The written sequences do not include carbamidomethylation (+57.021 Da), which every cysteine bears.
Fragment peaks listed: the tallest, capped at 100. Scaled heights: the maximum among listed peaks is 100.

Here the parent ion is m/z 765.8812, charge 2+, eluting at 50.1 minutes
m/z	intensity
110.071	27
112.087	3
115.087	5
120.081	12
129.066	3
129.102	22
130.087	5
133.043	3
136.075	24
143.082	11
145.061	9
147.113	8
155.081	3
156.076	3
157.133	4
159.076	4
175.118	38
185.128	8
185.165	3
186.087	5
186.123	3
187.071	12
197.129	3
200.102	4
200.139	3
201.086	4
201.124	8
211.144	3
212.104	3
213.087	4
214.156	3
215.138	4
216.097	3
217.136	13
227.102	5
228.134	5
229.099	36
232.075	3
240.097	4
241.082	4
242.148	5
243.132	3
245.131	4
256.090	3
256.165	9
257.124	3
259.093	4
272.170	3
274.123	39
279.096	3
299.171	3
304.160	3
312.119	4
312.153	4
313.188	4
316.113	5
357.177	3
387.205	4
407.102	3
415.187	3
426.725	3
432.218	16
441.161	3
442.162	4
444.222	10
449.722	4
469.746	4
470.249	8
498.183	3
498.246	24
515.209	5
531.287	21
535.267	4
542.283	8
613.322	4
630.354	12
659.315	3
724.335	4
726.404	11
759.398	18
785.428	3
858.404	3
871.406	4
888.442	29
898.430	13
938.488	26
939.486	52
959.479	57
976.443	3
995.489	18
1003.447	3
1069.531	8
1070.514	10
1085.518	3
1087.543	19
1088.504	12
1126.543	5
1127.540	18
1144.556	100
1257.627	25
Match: AAMLGQAEEVVQER
Reliability: near certain, 99%
Modified residues: none; Formula: C63H107N19O23S; Precursor error: -1.9 ppm; Backbone bonds with an ion: 12 of 13; Residues whose order the peaks leave open: none
Ions assigned:
1144.556 → y10
959.479 → y8
274.123 → b3
175.118 → y1
888.442 → y7
1257.627 → y11
531.287 → y4
1087.543 → y9
759.398 → y6
1127.540 → y10-NH3
432.218 → y3
217.136 → internal ML-CO
630.354 → y5
143.082 → b2
1070.514 → y9-NH3
444.222 → b5
1069.531 → y9-H2O
186.087 → internal GQ
228.134 → internal VQ
1126.543 → y10-H2O
115.087 → a2
201.086 → internal AE
241.082 → internal EE-H2O
200.102 → internal QA
535.267 → y9-H2O++
245.131 → internal ML
387.205 → b4
259.093 → internal EE
871.406 → y7-NH3
613.322 → y5-NH3
304.160 → y2
299.171 → internal LGQ
415.187 → y3-NH3
112.087 → imm. R-NH3
357.177 → internal VQE
257.124 → internal GQA
200.139 → internal VQ-CO

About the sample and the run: Species of origin: Homo sapiens. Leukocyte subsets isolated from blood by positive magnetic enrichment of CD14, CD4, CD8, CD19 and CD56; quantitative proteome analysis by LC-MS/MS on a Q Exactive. Sample conditions: clinical group: rheumatoid arthritis; material: CD14+ monocytes; treatment: tocilizumab; time: 4 months; method: LC-MS/MS Q Exactive. Tandem mass spectra were obtained by HCD.